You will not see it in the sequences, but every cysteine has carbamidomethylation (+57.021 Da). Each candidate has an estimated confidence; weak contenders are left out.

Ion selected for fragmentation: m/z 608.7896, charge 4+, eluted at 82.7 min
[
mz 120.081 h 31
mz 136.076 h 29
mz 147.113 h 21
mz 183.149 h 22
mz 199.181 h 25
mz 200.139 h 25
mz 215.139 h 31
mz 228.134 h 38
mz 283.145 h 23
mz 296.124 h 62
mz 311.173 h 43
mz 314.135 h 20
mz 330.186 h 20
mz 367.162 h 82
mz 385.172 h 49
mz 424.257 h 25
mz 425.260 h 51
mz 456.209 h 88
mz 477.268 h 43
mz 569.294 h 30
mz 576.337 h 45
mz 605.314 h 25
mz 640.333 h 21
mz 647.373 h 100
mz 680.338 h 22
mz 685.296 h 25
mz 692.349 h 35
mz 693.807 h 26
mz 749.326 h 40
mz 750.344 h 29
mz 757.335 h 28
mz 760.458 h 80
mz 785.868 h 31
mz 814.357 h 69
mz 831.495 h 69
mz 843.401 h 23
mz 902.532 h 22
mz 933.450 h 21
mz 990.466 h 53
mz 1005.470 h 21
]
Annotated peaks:
* 120.081 = F immonium
* 136.076 = Y immonium
* 147.113 = y1
* 283.145 = a2
* 605.314 = y5
* 685.296 = y12-17(2+)
* 692.349 = y6
* 693.807 = y12(2+)
* 749.326 = b6
* 750.344 = y13(2+)
* 757.335 = b13(2+)
* 785.868 = y14(2+)
* 814.357 = b14(2+)
* 933.450 = b8
Ranked matches: {"FYHETAIAIQVSDNLSSEELK with a calcium ion in place of two protons (+37.947 Da); the site is not settled": "about even"}
Observed mass: 2431.129 Da

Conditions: In terms of species, the sample is from Moorella thermoacetica ATCC 39073. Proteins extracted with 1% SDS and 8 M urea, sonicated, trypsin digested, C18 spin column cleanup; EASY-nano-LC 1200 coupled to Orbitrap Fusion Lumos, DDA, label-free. Experimental condition: strain: ATCC 39073. The proteins were cleaved with trypsin. Precursors were fragmented using HCD; instrument: Orbitrap Fusion Lumos.